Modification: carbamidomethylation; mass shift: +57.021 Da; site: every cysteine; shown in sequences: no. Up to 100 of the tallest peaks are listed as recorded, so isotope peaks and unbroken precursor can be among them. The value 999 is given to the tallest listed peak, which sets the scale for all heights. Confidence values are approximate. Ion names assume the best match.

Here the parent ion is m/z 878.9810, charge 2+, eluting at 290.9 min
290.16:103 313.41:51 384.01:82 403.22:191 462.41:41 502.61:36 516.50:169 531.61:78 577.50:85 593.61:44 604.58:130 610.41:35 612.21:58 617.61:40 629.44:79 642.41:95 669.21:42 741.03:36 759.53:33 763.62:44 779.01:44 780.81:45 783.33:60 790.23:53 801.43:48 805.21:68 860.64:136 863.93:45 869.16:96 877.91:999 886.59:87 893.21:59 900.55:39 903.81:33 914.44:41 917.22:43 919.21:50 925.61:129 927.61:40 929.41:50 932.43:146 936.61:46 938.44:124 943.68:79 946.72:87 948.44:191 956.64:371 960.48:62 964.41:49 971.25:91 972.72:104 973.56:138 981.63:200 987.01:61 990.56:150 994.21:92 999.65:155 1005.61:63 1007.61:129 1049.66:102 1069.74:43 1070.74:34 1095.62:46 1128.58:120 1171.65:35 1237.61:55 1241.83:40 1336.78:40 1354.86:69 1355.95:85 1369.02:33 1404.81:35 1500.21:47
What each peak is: 290.16 [y2], 403.22 [y3], 516.50 [y4], 629.44 [y5], 956.64 [y8], 1069.74 [y9], 779.01 [y14 2+], 801.43 [b8], 900.55 [b9], 999.65 [b10], 1128.58 [b11], 1354.86 [b13], 783.33 [b8-H2O], 981.63 [b10-H2O], 1336.78 [b13-H2O], 1070.74 [y9 iso1]
Peptide call: EAGMALDIVVEILLDR
Estimated probability: 0.99
Mods: none | Calculated mass: 1755.9441 Da | Bond coverage: 9 of 15 | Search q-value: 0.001 | Measured neutral mass: 1755.947 Da | Residues whose order the peaks leave open: E1-A2, G3-D7, D15-R16

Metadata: The sample was obtained from Desulfosarcina variabilis str. Montpellier. Conditions of this sample: strain: 3be13; material: cell pellet. Proteins were proteolysed with trypsin. Recorded on Bruker Daltonics amaZon series. Fragment tolerance: 0.5 m/z.